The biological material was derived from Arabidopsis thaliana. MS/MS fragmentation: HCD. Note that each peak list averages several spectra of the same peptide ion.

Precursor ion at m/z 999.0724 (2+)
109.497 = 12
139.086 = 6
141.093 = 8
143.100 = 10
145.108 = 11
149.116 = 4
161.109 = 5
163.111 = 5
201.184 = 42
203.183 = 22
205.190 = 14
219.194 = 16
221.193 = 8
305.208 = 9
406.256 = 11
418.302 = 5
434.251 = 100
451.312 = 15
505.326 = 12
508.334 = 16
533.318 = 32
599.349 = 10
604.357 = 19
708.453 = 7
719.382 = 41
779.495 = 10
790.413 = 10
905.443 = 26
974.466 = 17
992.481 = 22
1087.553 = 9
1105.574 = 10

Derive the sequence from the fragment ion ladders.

Precursor neutral mass is 1996.130 Da (m/z 999.0724, charge state 2+).

y ladder, starting at 19.018 for water plus a proton, read from the C-terminus:
y1 451.312: +432.294 = K(+304.21)
y2 508.334: +57.022 = G
y4 708.453: +200.119 = a gap, perhaps L/I + S, or T + V
y5 779.495: +71.042 = A
The whole peptide (MH+) lies 1217.64 above the last y ion, matching residues not identified by this step

Starting from a proton (1.007), the b series reads from the N-terminus:
b1 434.251: +433.244 = E with the terminal +304.21
b2 533.318: +99.067 = V
b3 604.357: +71.039 = A
b4 719.382: +115.025 = D
b5 790.413: +71.031 = A
b6 905.443: +115.030 = D
b7 992.481: +87.038 = S
b8 1105.574: +113.093 = L/I

Between the cleavages of b 1105.574 and y 779.495, by the precursor mass: 113.08 = L/I

Reading, N- to C-terminus: (itraq8)-EVADADSLLA{200.119}GK(itraq8) (unresolved stretches are given as masses). I and L are not distinguished.

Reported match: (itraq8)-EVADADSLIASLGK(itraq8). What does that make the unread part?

200.119 Da is SL, whose residues add up to 200.116.
Calculated mass 1996.130 Da; observed 1996.130 Da.

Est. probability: 99%
Marked peaks: y1 = 451.312 | y2 = 508.334 | y4 = 708.453 | y5 = 779.495 | b1 = 434.251 | b2 = 533.318 | b3 = 604.357 | b4 = 719.382 | b5 = 790.413 | b6 = 905.443 | b7 = 992.481 | b8 = 1105.574 | b7-H2O = 974.466 | b8-H2O = 1087.553 | a1 = 406.256 | a2 = 505.326 | tag ion = 305.208